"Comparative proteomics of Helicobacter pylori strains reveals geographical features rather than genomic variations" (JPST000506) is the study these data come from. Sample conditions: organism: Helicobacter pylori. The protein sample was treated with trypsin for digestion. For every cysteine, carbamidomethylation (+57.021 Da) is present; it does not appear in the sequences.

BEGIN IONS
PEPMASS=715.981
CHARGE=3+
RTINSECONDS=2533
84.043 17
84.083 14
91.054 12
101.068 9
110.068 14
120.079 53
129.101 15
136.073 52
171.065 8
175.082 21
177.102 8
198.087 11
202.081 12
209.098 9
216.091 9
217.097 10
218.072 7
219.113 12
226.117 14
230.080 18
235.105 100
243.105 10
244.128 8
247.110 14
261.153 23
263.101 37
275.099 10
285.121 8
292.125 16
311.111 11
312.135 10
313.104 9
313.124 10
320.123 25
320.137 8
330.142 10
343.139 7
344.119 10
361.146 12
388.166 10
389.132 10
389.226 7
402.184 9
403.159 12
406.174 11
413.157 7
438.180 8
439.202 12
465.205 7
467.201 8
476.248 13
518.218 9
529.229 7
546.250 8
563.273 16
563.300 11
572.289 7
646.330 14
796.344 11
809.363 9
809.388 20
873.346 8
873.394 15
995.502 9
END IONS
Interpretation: DFGFSNQYQSVYM(+15.99)SSQNK, probability 90%
Monoisotopic mass: 2144.9109 Da | Share of listed intensity explained: 41% | Bonds covered: 7 of 17 | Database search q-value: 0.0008 | Observed mass: 2144.921 Da | Order not fixed by the main ion series: D1-F2, S5-V11, Y12-M13, S15-Q16, N17-K18
Assignments: 261.153 -> y2, 476.248 -> y4, 563.273 -> y5, 873.394 -> y7, 263.101 -> b2, 320.123 -> b3, 467.201 -> b4, 129.101 -> y1-H2O, 244.128 -> y2-NH3, 546.250 -> y5-NH3, 235.105 -> a2, 292.125 -> a3, 330.142 -> int. SNQ, 406.174 -> int. NQY, 84.043 -> Imm-Q-NH3, 120.079 -> Imm-F